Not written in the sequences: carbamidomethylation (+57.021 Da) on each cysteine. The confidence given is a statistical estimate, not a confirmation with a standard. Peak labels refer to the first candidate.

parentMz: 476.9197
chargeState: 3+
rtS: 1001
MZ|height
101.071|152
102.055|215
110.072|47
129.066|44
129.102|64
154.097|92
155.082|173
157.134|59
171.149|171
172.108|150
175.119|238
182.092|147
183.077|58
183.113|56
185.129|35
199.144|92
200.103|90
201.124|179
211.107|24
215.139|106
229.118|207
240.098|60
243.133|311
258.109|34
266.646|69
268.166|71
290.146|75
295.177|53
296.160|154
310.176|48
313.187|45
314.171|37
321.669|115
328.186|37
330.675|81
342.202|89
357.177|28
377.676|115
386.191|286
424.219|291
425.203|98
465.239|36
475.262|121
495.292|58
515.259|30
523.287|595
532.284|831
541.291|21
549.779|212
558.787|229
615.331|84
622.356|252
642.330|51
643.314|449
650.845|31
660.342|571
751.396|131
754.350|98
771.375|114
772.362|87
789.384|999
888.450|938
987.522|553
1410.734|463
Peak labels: y1 +R = 175.119, y2 +D = 290.146, y4 +GK = 475.262, y5 +G = 532.284, y5^2 = 266.646, y6 +Q = 660.342, y6^2 = 330.675, y7 +E = 789.384, y8 +V = 888.450, y9 +V = 987.522, y10^2 +E = 558.787, y11^2 +L = 615.331, y12^2 +A = 650.845, b2 +QA = 200.103, b3 +L = 313.187, y5-17 = 515.259, y6-18 = 642.330, y6-17 = 643.314, y6-18^2 = 321.669, y7-18 = 771.375, y7-17 = 772.362, y7-18^2 = 386.191, y10-18^2 = 549.779, b2-18 = 182.092, b2-17 = 183.077, b3-18 = 295.177, b3-17 = 296.160, b4-18 = 424.219, b4-17 = 425.203, b5-18 = 523.287, b6-18 = 622.356, b7-18 = 751.396, a1 = 101.071, a2 = 172.108, internal AL-28 = 157.134, internal VV-28 = 171.149, internal AL = 185.129, internal VV = 199.144, internal EV-28 = 201.124, internal EV-18 = 211.107, internal LE-28 = 215.139, internal EV = 229.118, internal EQ-18 = 240.098, internal LE = 243.133, internal EQ = 258.109, internal EVV-18 = 310.176, internal ALE = 314.171, internal EVV = 328.186, internal LEV = 342.202, internal VEQ = 357.177, Imm-E = 102.055
Possible sequences:
#1 QALEVVEQGGKDR | 0.99
Precursor mass error: +0.3 ppm | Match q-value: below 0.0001 | From protein: N-acetyltransferase domain-containing protein (SMACR_08179, A0A8S8ZNY6) | Species: Sordaria macrospora | Precursor neutral mass: 1427.737 Da

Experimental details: Origin (species): Sordaria macrospora. Proteolysis: trypsin.